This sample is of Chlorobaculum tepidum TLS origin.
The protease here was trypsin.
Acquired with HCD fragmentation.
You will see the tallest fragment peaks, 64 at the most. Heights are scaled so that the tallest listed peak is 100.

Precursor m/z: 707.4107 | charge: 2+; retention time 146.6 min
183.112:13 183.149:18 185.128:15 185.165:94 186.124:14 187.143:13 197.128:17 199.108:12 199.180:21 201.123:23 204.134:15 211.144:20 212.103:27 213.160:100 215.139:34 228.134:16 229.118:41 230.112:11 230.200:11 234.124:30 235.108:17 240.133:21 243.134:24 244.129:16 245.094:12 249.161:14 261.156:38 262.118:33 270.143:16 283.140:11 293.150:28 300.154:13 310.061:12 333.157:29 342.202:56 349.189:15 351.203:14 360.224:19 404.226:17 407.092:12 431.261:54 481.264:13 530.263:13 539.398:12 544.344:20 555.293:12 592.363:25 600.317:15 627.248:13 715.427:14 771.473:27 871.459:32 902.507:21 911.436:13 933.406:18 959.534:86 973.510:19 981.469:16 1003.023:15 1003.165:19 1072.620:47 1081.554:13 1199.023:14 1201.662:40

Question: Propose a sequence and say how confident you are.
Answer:
1. IVELGMGGLLAVNK | 99%

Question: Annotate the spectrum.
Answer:
185.128  int(LA)
185.165  a2+
201.123  int(VE-CO)
213.160  b2+
215.139  int(EL-CO)
228.134  int(GGL)
229.118  int(VE)
243.134  int(EL)
244.129  y2-NH3+
261.156  y2+
300.154  int(ELG)
342.202  b3+
360.224  y3+
431.261  y4+
544.344  y5+
771.473  y8+
902.507  y9+
959.534  y10+
1072.620  y11+
1201.662  y12+

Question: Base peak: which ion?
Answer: The peak at m/z 213.160 is the ion b2+, which here means the first 2 residues (IV), charge 1+.

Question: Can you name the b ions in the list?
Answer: b2 and b3.